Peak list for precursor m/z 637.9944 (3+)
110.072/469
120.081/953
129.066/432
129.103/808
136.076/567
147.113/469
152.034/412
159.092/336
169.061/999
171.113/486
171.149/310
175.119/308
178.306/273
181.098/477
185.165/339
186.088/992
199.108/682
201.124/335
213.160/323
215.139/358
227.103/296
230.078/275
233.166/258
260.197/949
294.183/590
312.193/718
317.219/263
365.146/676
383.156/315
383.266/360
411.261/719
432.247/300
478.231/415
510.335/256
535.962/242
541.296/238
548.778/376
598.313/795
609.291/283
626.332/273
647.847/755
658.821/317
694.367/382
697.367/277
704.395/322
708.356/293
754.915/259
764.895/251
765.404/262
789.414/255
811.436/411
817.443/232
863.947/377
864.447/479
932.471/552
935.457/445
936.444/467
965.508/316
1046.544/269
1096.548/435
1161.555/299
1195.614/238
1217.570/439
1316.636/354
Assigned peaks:
147.113: y1
260.197: y2
432.247: y4
626.332: y5
697.367: y6
1217.570: y10
609.291: y10^2+
1316.636: y11
658.821: y11^2+
708.356: y12^2+
764.895: y13^2+
863.947: y15^2+
186.088: b2
129.103: y1-H2O
169.061: b2-NH3
294.183: internal PTL-H2O
312.193: internal PTL
411.261: internal PTLV
110.072: imm(H)
765.404: y13^2+ isotope
864.447: y15^2+ isotope
Proposed peptides:
1. GQPTLVVMELM[Oxidation]AH[Carbamidomethyl]GDLK - uncertain
2. GQPTLVVMELM[Oxidation]AHGD[Carbamidomethyl]LK - outside chance
These differ only in where the modification sits.

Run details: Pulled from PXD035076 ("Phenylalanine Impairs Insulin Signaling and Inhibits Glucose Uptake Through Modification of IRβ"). This sample is of Homo sapiens origin. Recorded for this sample: strain: HepG2; material: cells; genotype: ectopic expression of FLAG-tagged insulin receptor; extract: anti-FLAG immunoprecipitation of insulin receptor, on-bead trypsin digest. Digestion was done with trypsin. Recorded with HCD fragmentation (instrument: Orbitrap Fusion Lumos).